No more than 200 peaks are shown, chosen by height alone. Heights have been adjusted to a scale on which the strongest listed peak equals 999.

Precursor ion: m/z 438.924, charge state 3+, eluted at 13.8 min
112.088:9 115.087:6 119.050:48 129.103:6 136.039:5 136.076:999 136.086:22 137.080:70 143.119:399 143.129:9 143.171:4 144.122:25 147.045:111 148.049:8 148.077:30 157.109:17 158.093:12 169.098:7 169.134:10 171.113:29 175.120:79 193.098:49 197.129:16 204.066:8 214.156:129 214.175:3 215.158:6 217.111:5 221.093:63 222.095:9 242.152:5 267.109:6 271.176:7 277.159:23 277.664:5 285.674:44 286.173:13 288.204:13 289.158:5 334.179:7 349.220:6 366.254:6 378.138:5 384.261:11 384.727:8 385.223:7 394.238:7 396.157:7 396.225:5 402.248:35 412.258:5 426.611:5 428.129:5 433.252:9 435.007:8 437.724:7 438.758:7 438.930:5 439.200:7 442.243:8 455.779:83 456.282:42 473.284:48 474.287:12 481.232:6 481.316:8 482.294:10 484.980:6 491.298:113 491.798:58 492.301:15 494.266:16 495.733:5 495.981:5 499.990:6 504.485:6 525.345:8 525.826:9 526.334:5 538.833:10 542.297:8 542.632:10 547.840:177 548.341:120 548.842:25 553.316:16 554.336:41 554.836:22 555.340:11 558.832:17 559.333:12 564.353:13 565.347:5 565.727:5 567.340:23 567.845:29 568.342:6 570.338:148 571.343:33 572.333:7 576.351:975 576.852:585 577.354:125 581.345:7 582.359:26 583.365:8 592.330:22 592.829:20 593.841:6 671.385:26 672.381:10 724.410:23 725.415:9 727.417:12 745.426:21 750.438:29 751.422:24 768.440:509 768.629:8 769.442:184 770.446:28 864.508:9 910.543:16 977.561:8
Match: YGLAK[+14.0157]PTPANLR
Probability correct: 90%
Modifications: methylation on K5; Molecular formula: C60H99N17O16; Theoretical neutral mass: 1313.7456 Da; Intensity explained: 87%; Bond coverage: 11 of 11; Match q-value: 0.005; Protein: Adenylyl-sulfate reductase (DEACI_0465, A0A8S0XAH9); Protein positions: 289-300; Measured neutral mass: 1313.750 Da; Stretches of unproven order: none
Annotated peaks:
ion	m/z
y1	175.120
y2	288.204
y3	402.248
y4	473.284
y5	570.338
y5++	285.674
y6	671.385
y7	768.440
y7++	384.727
y8	910.543
y8++	455.779
y9++	491.298
y10++	547.840
y11++	576.351
b2	221.093
b3	334.179
b7	745.426
y1-H2O	157.109
y1-NH3	158.093
y2-NH3	271.176
y3-NH3	385.223
y5-NH3	553.316
y5-NH3++	277.159
y9-H2O++	482.294
y10-H2O++	538.833
y11-H2O++	567.340
b7-H2O	727.417
a2	193.098
p-NH3+++	433.252
int GL-CO	143.119
int PA	169.098
int GL	171.113
int AK[+14.0157]	214.156
int GLA	242.152
int GLAK[+14.0157]	384.261
int PANL	396.225
int AK[+14.0157]PT	412.258
R-NH3 immonium	112.088
Y immonium	136.076
Y immonium isotope	137.080
int GL-CO isotope	144.122
int AK[+14.0157] isotope	215.158
b2 isotope	222.095
y5-NH3++ isotope	277.664
y5++ isotope	286.173
y8++ isotope	456.282
y4 isotope	474.287
y9++ isotope	491.798
y9++ 2nd isotope	492.301
y10++ isotope	548.341
y10++ 2nd isotope	548.842
y11-H2O++ isotope	567.845
y11-H2O++ 2nd isotope	568.342
y5 isotope	571.343
y11++ isotope	576.852
y11++ 2nd isotope	577.354
y7 isotope	769.442
y7 2nd isotope	770.446

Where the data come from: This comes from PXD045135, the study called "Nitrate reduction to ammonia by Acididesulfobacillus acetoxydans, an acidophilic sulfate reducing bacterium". Source species: Acididesulfobacillus acetoxydans. Experimental condition: strain: DSM 29876; material: cells; medium: anoxic basal medium with glycerol and yeast extract; time: mid-exponential phase; treatment: sulfate as electron acceptor (20 mM sulfate). The digestion used trypsin. The peptide ions were fragmented by HCD; the mass spectrometer was Orbitrap Exploris 480.